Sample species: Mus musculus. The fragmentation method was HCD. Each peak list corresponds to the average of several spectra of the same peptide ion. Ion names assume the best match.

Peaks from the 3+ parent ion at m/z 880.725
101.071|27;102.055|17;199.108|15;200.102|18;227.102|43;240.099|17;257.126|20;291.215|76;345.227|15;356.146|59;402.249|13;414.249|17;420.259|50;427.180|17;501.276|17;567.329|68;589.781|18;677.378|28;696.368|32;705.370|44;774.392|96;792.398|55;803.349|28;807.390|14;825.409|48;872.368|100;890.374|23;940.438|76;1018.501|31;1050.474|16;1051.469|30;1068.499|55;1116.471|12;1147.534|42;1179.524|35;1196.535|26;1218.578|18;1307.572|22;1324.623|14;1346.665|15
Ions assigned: imm(Q) (101.071) | imm(E) (102.055) | int PE-28 (199.108) | int AQ (200.102) | int PE (227.102) | int QQ (257.126) | y1 (291.215) | b2 (345.227) | int PEE (356.146) | y2-18 (402.249) | b3-98 (414.249) | y2 (420.259) | int PEEA (427.180) | b4-98 (501.276) | y3 (567.329) | y8-18^2+ (589.781) | y4 (696.368) | b6-98 (705.370) | b7-98 (792.398) | b6 (803.349) | y5-18 (807.390) | y5 (825.409) | b7-18 (872.368) | b7 (890.374) | y6 (940.438) | b9-98 (1018.501) | y7-18 (1050.474) | y7-17 (1051.469) | y7 (1068.499) | b9 (1116.471) | b10-98 (1147.534) | y8-17 (1179.524) | y8 (1196.535) | b11-98 (1218.578) | y9-17 (1307.572) | y9 (1324.623)
Candidates: {"[iTRAQ4plex]-SLS[Phospho]SGFSPEEAQQQDEEFEK[iTRAQ4plex]": "65%", "[iTRAQ4plex]-SLSS[Phospho]GFSPEEAQQQDEEFEK[iTRAQ4plex]": "30%"}
The fragments leave the site open.
Protein: 182 kDa tankyrase-1-binding protein (Tnks1bp1, P58871)
Organism: Mus musculus